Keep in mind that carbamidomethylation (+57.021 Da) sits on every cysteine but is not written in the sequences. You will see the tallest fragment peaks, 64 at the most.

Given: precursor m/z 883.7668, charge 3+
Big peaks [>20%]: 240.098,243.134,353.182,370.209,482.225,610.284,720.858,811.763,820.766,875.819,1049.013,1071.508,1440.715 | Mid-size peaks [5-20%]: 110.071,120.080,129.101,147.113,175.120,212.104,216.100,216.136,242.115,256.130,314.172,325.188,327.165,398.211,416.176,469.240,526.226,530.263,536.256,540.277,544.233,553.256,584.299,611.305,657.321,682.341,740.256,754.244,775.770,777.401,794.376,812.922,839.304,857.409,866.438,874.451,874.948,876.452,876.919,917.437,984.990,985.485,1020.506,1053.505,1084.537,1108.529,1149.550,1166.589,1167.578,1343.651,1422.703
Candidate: (-17.03)-QQLEAGASQEALPGSKPGPGAEETWK
Confidence: 99%
Other candidates: nothing close
Mods: cyclisation to pyroglutamate on the N-terminus; Molecular formula: C115H177N31O41; Intensity explained: 57%; Bonds covered: 14 of 25; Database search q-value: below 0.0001; Protein: Periplakin (PPL, F1N2K8); Taxon: Bos taurus; Measured neutral mass: 2648.279 Da
Matched peaks: {"y1-H2O": 129.101, "y1": 147.113, "a2": 212.104, "int. SQ": 216.100, "int. SK": 216.136, "b2": 240.098, "int. PGS": 242.115, "int. LE": 243.134, "int. LEA": 314.172, "a3": 325.188, "b3": 353.182, "int. PGSK": 370.209, "int. ASQE": 416.176, "b4": 482.225, "y10^2": 536.256, "b5": 553.256, "b6": 610.284, "y14^2": 720.858, "y15^2": 777.401, "y16^2": 812.922, "y8": 917.437, "y19^2": 984.990, "y19^2+i": 985.485, "y20^2": 1020.506, "y21^2": 1049.013, "y10-H2O": 1053.505, "y10": 1071.508, "y22^2": 1084.537, "b23^2": 1108.529, "y13": 1343.651, "y14-H2O": 1422.703, "y14": 1440.715}

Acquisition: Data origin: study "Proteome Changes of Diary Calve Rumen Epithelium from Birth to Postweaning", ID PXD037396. The sample was sourced from Bos taurus. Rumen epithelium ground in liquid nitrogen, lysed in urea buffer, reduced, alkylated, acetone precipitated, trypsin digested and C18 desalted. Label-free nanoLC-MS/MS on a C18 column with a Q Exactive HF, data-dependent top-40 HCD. Experimental condition: strain: Holstein; material: rumen epithelium. The protease used was trypsin. Measured on Q Exactive HF (HCD).